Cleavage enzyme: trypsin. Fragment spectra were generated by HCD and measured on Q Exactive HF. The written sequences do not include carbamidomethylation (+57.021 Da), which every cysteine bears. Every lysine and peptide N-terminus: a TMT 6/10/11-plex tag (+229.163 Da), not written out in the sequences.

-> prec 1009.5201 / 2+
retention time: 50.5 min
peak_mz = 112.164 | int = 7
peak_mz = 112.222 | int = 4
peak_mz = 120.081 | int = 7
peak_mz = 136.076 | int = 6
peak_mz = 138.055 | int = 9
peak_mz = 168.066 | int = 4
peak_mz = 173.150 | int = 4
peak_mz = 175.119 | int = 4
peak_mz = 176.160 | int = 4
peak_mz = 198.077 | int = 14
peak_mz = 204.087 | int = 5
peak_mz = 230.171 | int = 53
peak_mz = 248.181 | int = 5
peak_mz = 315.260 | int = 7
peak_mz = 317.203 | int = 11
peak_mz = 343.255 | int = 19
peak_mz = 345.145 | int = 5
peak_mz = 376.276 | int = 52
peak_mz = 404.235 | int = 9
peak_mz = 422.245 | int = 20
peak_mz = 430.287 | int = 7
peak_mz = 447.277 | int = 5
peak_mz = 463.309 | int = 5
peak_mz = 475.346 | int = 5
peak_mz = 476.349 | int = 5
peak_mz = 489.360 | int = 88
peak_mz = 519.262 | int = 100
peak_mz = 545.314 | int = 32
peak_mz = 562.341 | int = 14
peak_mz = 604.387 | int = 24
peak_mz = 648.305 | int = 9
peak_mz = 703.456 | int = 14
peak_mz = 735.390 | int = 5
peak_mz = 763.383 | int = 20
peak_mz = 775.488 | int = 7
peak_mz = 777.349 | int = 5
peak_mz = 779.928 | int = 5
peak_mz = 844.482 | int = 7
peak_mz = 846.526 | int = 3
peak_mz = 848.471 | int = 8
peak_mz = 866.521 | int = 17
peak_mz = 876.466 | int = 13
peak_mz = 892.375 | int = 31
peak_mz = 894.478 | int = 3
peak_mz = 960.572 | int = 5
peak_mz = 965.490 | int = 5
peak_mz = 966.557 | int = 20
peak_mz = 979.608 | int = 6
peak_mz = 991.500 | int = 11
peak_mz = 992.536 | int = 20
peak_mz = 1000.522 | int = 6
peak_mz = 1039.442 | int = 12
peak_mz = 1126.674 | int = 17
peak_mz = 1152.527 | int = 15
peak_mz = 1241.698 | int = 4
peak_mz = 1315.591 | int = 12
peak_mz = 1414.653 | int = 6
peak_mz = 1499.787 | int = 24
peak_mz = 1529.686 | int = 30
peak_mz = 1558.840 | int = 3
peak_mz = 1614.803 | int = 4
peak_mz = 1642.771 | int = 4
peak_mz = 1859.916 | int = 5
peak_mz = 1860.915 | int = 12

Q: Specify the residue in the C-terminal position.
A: Lysine [K].

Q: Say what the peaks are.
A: 120.08 = immonium F; 136.08 = immonium Y; 230.17 = whole tag; 317.20 = b_1; 376.28 = y_1; 404.24 = b_2; 489.36 = y_2; 519.26 = b_3; 604.39 = y_3; 648.31 = b_4; 703.46 = y_4; 777.35 = b_5; 866.52 = y_5; 892.38 = b_6; 979.61 = y_6; 1000.52 = parent-H2O^2; 1039.44 = b_7; 1126.67 = y_7; 1152.53 = b_8; 1241.70 = y_8; 1315.59 = b_9; 1414.65 = b_10; 1499.79 = y_10; 1529.69 = b_11; 1614.80 = y_11; 1642.77 = b_12

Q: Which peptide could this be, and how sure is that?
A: SSDEEDFLYVDIK - 99%